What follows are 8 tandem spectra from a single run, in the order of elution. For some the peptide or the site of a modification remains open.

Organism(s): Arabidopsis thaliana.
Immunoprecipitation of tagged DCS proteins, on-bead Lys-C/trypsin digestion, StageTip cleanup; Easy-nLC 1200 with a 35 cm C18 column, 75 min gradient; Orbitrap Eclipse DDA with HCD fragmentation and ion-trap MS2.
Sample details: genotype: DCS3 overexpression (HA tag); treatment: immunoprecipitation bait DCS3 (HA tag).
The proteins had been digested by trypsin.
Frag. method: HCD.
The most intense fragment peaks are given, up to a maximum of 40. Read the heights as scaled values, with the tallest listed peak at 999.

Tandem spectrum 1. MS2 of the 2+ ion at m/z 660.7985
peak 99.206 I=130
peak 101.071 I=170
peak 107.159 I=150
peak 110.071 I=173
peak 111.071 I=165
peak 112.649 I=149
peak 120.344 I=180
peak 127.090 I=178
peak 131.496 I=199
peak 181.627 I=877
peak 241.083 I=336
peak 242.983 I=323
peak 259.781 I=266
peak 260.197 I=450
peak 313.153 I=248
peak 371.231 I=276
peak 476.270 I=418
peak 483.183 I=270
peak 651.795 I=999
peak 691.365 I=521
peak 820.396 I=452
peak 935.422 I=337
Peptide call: QEQDESQSELK (prob. 95%)
Modified residues: none; Measured neutral mass: 1319.582 Da; Order not shown by the fragments: Q1-Q3, S6-Q7, S8-E9, L10-K11
Fragment assignments: 101.07 = a1 | 241.08 = b2-NH3 | 260.20 = y2 | 371.23 = y3-H2O | 476.27 = y4 | 483.18 = b4-H2O | 651.80 = precursor-H2O 2+ | 691.37 = y6 | 820.40 = y7 | 935.42 = y8

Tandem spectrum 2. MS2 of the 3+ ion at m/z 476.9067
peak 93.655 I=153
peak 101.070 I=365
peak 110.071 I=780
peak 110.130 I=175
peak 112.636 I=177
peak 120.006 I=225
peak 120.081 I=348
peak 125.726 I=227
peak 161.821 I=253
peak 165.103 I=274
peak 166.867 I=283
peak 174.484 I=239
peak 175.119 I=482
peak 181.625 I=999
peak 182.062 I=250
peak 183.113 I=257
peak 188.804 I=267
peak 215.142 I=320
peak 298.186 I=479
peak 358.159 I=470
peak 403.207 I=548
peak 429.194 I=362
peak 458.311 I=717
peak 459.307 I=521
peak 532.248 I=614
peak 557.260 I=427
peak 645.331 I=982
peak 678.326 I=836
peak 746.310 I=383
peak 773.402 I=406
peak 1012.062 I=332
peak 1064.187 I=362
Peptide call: none found
Measured neutral mass: 1427.698 Da

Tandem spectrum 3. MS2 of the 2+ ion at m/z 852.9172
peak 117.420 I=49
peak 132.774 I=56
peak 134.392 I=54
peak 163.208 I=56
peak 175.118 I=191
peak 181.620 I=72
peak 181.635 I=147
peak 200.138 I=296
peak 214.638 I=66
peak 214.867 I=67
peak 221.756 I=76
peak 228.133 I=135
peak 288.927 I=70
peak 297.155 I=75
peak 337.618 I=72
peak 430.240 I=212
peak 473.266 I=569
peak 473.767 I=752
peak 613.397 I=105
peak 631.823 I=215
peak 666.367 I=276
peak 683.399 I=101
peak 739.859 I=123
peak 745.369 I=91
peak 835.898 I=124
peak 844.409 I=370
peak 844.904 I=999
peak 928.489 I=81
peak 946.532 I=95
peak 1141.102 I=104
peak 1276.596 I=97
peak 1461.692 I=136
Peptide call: unidentified
Measured neutral mass: 1703.820 Da

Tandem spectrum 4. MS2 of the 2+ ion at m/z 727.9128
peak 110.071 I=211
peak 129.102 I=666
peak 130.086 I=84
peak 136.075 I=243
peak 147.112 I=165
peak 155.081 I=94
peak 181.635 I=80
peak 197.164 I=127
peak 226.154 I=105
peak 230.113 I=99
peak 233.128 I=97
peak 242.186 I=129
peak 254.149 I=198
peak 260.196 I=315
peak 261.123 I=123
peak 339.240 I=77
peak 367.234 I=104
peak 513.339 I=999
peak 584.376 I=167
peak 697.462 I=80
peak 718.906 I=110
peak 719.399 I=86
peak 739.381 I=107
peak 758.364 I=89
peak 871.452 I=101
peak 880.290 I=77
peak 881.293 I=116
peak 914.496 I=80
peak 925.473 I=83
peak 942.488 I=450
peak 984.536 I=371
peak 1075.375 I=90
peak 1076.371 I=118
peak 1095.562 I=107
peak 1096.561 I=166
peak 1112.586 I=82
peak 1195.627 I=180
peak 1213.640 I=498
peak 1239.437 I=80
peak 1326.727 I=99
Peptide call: no peptide assigned
Measured neutral mass: 1453.811 Da

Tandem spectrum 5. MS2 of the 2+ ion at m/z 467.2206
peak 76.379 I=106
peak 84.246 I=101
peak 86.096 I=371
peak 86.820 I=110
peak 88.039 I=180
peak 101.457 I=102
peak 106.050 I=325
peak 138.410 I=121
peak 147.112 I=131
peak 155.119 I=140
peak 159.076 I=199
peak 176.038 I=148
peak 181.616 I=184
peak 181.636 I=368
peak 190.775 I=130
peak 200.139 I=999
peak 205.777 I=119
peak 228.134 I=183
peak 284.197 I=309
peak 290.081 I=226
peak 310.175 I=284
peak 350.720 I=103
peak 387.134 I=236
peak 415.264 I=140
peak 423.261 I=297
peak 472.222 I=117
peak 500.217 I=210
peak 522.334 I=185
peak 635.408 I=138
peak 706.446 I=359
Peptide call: no peptide assigned
Measured neutral mass: 932.427 Da

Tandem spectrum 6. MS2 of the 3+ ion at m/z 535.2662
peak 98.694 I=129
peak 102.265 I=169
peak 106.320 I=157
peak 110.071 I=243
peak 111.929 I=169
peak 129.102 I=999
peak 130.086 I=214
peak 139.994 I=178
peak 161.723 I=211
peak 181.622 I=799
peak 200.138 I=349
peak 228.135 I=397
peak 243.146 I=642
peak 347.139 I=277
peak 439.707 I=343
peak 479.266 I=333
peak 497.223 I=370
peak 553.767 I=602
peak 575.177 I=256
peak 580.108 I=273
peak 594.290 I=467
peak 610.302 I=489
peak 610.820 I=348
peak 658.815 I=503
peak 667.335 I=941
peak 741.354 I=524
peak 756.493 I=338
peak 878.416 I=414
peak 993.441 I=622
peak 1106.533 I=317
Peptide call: no confident match
Measured neutral mass: 1602.777 Da

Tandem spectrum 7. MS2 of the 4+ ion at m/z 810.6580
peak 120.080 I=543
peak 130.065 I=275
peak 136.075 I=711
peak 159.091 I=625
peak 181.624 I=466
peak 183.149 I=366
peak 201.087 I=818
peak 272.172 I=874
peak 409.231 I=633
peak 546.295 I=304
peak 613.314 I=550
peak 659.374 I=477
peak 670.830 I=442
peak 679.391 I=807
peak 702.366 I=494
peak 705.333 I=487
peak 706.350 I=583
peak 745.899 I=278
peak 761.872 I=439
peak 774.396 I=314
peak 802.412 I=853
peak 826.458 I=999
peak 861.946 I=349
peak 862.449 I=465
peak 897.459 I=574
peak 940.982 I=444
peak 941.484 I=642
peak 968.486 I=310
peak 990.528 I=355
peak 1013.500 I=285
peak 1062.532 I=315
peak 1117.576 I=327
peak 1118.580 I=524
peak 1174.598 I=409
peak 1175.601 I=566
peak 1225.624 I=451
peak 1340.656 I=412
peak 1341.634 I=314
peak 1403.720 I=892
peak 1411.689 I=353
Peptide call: no confident match
Measured neutral mass: 3238.603 Da

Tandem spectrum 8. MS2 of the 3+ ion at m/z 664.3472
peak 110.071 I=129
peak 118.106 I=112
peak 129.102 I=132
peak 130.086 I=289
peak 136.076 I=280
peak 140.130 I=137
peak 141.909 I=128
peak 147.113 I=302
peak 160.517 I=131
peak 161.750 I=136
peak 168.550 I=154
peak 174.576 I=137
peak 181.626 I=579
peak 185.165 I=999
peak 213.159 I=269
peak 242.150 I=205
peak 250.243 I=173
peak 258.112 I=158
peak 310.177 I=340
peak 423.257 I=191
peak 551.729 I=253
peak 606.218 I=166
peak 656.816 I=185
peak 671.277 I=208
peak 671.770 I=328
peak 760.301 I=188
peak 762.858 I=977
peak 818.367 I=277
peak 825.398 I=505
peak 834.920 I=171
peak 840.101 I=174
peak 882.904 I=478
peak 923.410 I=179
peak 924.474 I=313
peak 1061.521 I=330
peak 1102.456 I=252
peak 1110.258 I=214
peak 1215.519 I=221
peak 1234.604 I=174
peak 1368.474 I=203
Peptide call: unassigned
Measured neutral mass: 1990.020 Da